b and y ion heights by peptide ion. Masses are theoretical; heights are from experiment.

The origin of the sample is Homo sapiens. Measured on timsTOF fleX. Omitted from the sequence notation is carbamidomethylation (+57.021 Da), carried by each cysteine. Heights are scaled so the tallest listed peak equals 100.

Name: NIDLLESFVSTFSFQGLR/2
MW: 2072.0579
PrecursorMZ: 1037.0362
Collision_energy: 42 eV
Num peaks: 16
343.161 100 b(3)
345.224 57 y(3)
456.245 87 b(4)
473.283 49 y(4)
569.329 41 b(5)
698.372 50 b(6)
707.383 62 y(6)
785.404 50 b(7)
854.452 67 y(7)
932.472 80 b(8)
955.500 65 y(8)
1031.541 65 b(9)
1042.532 52 y(9)
1141.600 52 y(10)
1219.620 27 b(11)
1288.668 11 y(11)

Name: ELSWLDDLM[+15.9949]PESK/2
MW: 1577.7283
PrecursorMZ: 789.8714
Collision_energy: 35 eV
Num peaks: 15
363.187 30 y(3)
460.240 100 y(4)
516.245 19 b(4)
607.276 55 y(5)
629.329 24 b(5)
720.360 25 y(6)
744.356 5 b(6)
835.387 28 y(7)
859.383 16 b(7)
950.414 42 y(8)
972.467 21 b(8)
1063.498 46 y(9)
1119.503 30 b(9)
1249.577 39 y(10)
1336.609 23 y(11)

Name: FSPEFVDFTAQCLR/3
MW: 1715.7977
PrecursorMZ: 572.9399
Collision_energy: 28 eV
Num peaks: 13
448.226 82 y(7)²⁺
448.234 18 y(3)
461.203 97 b(4)
576.292 86 y(4)
608.271 94 b(5)
647.329 100 y(5)
707.340 62 b(6)
741.856 72 y(12)²⁺
748.377 38 y(6)
822.367 54 b(7)
895.445 49 y(7)
969.435 78 b(8)
1010.472 51 y(8)

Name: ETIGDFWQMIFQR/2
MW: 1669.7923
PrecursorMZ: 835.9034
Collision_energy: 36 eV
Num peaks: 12
344.182 68 b(3)
401.203 56 b(4)
450.246 83 y(3)
516.230 100 b(5)
563.330 12 y(4)
663.298 34 b(6)
694.370 76 y(5)
822.429 40 y(6)
1008.508 55 y(7)
1155.577 67 y(8)
1221.561 42 b(10)
1327.625 39 y(10)

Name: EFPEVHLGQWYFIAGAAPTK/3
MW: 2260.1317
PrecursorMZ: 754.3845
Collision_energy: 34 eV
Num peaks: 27
277.118 10 b(2)
345.213 26 y(3)
374.171 9 b(3)
416.250 54 y(4)
487.287 22 y(5)
544.309 50 y(6)
612.296 28 b(10)²⁺
612.824 29 y(11)²⁺
615.346 100 y(7)
693.828 26 b(11)²⁺
705.364 28 y(13)²⁺
728.430 37 y(8)
767.362 20 b(12)²⁺
823.904 21 b(13)²⁺
830.436 16 y(15)²⁺
859.422 13 b(14)²⁺
875.499 46 y(9)
923.452 10 b(16)²⁺
944.491 22 y(17)²⁺
958.970 21 b(17)²⁺
993.018 30 y(18)²⁺
1037.505 19 b(9)
1038.562 28 y(10)
1223.584 24 b(10)
1224.641 10 y(11)
1386.648 16 b(11)
1409.721 22 y(13)

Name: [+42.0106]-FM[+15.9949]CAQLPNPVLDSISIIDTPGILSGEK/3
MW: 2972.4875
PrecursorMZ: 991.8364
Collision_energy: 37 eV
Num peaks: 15
333.177 91 y(3)
420.209 61 y(4)
533.293 46 y(5)
665.367 61 y(13)²⁺
696.248 91 b(5)
703.398 47 y(7)
800.451 31 y(8)
809.332 54 b(6)
901.499 100 y(9)
906.385 60 b(7)
1016.526 81 y(10)
1020.428 36 b(8)
1129.610 38 y(11)
1242.694 9 y(12)
1329.726 7 y(13)

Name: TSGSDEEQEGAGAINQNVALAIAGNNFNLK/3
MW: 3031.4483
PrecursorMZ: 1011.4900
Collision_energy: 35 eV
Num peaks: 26
260.197 83 y(2)
374.240 65 y(3)
448.167 61 b(5)
521.308 53 y(4)
577.210 43 b(6)
635.351 39 y(5)
672.885 43 y(13)²⁺
706.253 43 b(7)
729.907 32 y(14)²⁺
749.394 9 y(6)
806.416 77 y(7)
834.311 38 b(8)
850.958 33 y(16)²⁺
877.453 100 y(8)
907.500 19 y(17)²⁺
990.537 67 y(9)
1020.375 32 b(10)
1035.558 39 y(21)²⁺
1061.574 7 y(10)
1100.079 51 y(22)²⁺
1148.434 7 b(12)
1174.658 16 y(11)
1219.471 53 b(13)
1245.695 15 y(12)
1332.555 16 b(14)
1574.656 33 b(16)

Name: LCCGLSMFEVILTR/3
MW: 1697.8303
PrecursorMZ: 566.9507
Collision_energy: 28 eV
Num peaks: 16
276.167 51 y(2)
389.251 42 y(3)
439.261 31 y(7)²⁺
491.174 58 b(4)
502.335 100 y(4)
601.403 58 y(5)
604.258 38 b(5)
691.290 48 b(6)
713.365 44 y(12)²⁺
730.446 85 y(6)
793.380 26 y(13)²⁺
822.331 39 b(7)
877.514 52 y(7)
969.399 30 b(8)
1095.587 37 y(9)
1098.442 36 b(9)

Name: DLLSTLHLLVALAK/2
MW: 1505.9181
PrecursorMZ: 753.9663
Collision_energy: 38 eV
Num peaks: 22
229.118 72 b(2)
331.234 49 y(3)
342.202 50 b(3)
402.271 81 y(4)
429.234 42 b(4)
501.340 28 y(5)
530.282 50 b(5)
614.424 42 y(6)
643.366 47 b(6)
727.508 97 y(7)
780.425 55 b(7)
864.567 98 y(8)
893.509 53 b(8)
977.651 36 y(9)
1006.593 100 b(9)
1078.698 6 y(10)
1105.662 39 b(10)
1165.730 44 y(11)
1176.699 34 b(11)
1278.814 6 y(12)
1289.783 27 b(12)
1360.820 7 b(13)

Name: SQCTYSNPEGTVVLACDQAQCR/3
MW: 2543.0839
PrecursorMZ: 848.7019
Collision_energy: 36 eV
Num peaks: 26
335.150 47 y(2)
376.129 75 b(3)
463.208 80 y(3)
477.176 42 b(4)
504.703 72 y(8)²⁺
534.245 100 y(4)
561.245 71 y(9)²⁺
610.779 70 y(10)²⁺
640.240 53 b(5)
662.304 63 y(5)
727.272 66 b(6)
739.348 83 y(13)²⁺
777.331 63 y(6)
841.315 78 b(7)
852.396 63 y(15)²⁺
909.417 66 y(16)²⁺
937.361 85 y(7)
938.367 35 b(8)
952.933 55 y(17)²⁺
1008.399 84 y(8)
1067.410 41 b(9)
1084.989 71 y(19)²⁺
1121.483 46 y(9)
1220.551 81 y(10)
1324.547 22 b(12)
1423.616 58 b(13)

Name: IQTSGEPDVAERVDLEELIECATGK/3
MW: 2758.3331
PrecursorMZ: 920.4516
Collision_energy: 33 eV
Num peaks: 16
242.150 63 b(2)
343.198 62 b(3)
430.230 100 b(4)
487.251 80 b(5)
616.294 73 b(6)
665.292 99 y(6)
749.363 92 b(14)²⁺
934.947 61 b(17)²⁺
966.491 92 y(17)²⁺
1072.531 57 y(19)²⁺
1149.546 40 y(10)
1165.563 67 y(21)²⁺
1209.079 32 y(22)²⁺
1228.087 71 b(22)²⁺
1259.603 97 y(23)²⁺
1278.610 89 b(23)²⁺

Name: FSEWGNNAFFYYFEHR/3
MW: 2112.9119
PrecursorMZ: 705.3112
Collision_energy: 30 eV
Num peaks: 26
312.178 34 y(2)
364.150 18 b(3)
441.220 31 y(3)
457.711 35 y(6)²⁺
531.246 30 y(7)²⁺
550.230 27 b(4)
588.289 55 y(4)
604.780 27 y(8)²⁺
607.251 17 b(5)
640.298 34 y(9)²⁺
697.320 29 y(10)²⁺
721.294 16 b(6)
751.352 19 y(5)
754.341 20 y(11)²⁺
782.852 63 y(12)²⁺
835.337 14 b(7)
875.892 100 y(13)²⁺
906.374 45 b(8)
914.416 40 y(6)
940.413 27 y(14)²⁺
983.929 32 y(15)²⁺
1053.443 24 b(9)
1061.484 30 y(7)
1200.511 21 b(10)
1208.552 13 y(8)
1279.589 8 y(9)